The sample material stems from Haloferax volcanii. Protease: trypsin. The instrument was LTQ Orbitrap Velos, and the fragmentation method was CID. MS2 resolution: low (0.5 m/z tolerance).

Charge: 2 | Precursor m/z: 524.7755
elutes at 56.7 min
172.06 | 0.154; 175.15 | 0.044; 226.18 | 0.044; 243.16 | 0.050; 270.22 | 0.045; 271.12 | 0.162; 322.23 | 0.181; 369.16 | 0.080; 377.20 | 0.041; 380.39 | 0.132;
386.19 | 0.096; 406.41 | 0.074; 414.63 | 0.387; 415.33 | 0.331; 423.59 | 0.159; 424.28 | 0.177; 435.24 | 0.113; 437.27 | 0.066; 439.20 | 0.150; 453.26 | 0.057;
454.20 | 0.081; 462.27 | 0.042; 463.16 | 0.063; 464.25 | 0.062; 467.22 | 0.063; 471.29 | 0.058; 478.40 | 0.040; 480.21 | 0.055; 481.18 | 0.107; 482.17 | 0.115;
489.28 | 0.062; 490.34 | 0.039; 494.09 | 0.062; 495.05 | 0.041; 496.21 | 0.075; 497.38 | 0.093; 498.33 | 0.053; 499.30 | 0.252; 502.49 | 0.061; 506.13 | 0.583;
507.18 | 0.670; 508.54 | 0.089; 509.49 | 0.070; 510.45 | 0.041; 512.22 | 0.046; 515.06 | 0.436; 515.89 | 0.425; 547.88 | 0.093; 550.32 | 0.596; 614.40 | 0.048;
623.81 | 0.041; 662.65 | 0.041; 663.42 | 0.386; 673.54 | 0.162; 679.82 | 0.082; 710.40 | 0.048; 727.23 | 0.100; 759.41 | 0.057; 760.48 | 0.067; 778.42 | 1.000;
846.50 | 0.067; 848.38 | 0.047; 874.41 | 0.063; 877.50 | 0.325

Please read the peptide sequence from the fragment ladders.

For the precursor at m/z 524.7755 in charge state 2+, the neutral mass is 1047.536 Da.

y ions: C-terminus first, starting mass water plus a proton (19.018):
y1 175.15: +156.13 = R
y2 322.23: +147.08 = F
y3 435.24: +113.01 = L/I
y4 550.32: +115.08 = D
y5 663.42: +113.10 = L/I
y6 778.42: +115.00 = D
y7 877.50: +99.08 = V
Mass difference, last y ion to MH+: 171.04 = a gap, perhaps G + N

Reading from the N-terminal end, the b series starts at a proton (1.007):
b2 172.06: +171.05 = a gap, perhaps G + N
b3 271.12: +99.06 = V
b4 386.19: +115.07 = D
b5 499.30: +113.11 = L/I
b6 614.40: +115.10 = D
b7 727.23: +112.83 = L/I
b8 874.41: +147.18 = F
Final b -> MH+ less water: 156.12 = R

The steps fix {171.05}VDLDLFR, where a mass stands for residues that they leave open. Each L may be isoleucine.

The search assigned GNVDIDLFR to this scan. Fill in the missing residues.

171.05 = GN (calculated 171.064)
Whole peptide: calculated 1047.535 Da, measured 1047.536.

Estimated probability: 99%
Peak labels: 172.06 b_2, 175.15 y_1, 243.16 a_3, 271.12 b_3, 322.23 y_2, 369.16 b_4-NH3, 386.19 b_4, 435.24 y_3, 439.20 y_7++, 471.29 a_5, 481.18 b_5-H2O, 482.17 b_5-NH3, 499.30 b_5, 550.32 y_4, 614.40 b_6, 663.42 y_5, 710.40 b_7-NH3, 727.23 b_7, 760.48 y_6-H2O, 778.42 y_6, 846.50 a_8, 874.41 b_8, 877.50 y_7